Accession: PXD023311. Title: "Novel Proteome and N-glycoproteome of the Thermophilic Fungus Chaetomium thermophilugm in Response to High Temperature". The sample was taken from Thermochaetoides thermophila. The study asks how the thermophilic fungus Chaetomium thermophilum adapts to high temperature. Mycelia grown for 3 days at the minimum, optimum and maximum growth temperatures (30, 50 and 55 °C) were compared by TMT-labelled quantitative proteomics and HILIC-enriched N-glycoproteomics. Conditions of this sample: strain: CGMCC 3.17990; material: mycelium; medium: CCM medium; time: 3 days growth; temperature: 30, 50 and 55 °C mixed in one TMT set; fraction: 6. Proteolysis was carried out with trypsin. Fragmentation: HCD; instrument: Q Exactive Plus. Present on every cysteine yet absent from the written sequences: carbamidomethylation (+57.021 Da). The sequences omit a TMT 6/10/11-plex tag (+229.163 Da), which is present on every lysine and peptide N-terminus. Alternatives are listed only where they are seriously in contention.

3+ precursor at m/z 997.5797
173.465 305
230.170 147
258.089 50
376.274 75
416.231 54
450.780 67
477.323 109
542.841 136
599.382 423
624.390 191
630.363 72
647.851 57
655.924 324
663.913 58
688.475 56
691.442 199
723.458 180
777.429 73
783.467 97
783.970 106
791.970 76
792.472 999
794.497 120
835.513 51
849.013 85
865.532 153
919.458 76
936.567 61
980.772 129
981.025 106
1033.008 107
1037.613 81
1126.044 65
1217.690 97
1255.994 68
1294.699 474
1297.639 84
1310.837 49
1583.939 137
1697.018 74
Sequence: TKPDLALLASDIPCTAAAVFTK
How sure: 0.99
Matched intensity: 78%; Protein's organism: Chaetomium thermophilum; Measured neutral mass: 2989.717 Da; Order taken from the database: T1-K2, P3-D4, L5-A6, S10-D11, P13-C14
Identified fragments: cleaved tag 230.170, internal PC 258.089, y1 376.274, b4^2 450.780, y2 477.323, b6^2 542.841, b7^2 599.382, y3 624.390, y10^2 647.851, b8^2 655.924, b2 688.475, b9^2 691.442, y4 723.458, b11-H2O^2 783.467, b11-H2O^2 13C 783.970, b11^2 792.472, y5 794.497, b12^2 849.013, y6 865.532, y7 936.567, y17-NH3^2 981.025, y8 1037.613, y10 1294.699, b8 1310.837, b11 1583.939, b12 1697.018